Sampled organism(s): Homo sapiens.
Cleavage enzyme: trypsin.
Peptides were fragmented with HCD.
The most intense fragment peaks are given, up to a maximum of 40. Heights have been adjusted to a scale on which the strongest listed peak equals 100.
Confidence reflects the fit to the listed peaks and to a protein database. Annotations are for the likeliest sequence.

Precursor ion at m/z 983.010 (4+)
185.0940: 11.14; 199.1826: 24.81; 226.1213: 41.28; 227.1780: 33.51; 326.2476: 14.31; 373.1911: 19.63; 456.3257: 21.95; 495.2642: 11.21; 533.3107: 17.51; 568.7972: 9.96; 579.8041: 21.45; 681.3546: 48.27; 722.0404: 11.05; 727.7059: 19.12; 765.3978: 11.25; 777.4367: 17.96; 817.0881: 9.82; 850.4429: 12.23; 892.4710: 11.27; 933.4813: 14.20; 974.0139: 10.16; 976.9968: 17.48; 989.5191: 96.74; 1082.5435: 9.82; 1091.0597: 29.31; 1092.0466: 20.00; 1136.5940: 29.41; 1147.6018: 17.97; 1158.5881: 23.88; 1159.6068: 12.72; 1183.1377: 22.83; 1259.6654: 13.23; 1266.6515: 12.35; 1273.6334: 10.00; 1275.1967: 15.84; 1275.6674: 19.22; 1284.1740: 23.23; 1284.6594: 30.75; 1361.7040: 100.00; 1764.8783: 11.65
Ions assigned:
m/z 533.3107: y5
m/z 777.4367: y7 +MI
m/z 892.4710: y8 +D
m/z 989.5191: y9 +P
m/z 495.2642: y9++
m/z 1136.5940: y10 +F
m/z 568.7972: y10++
m/z 1361.7040: y12 +PQ
m/z 681.3546: y12++
m/z 976.9968: b17++
m/z 1284.6594: b23++
m/z 1082.5435: b19-H2O++
m/z 1275.6674: b23-H2O++
m/z 199.1826: int(IL-CO)
m/z 226.1213: int(PQ)
m/z 227.1780: int(IL)
m/z 373.1911: int(PQF)
Rank 1: [Carbamyl]-TEQMTLRGTLKGHNGWVTQIATTPQFPDMILSASR
ID confidence: 60%
Next best: something else [40%]
Neutral mass: 3928.011 Da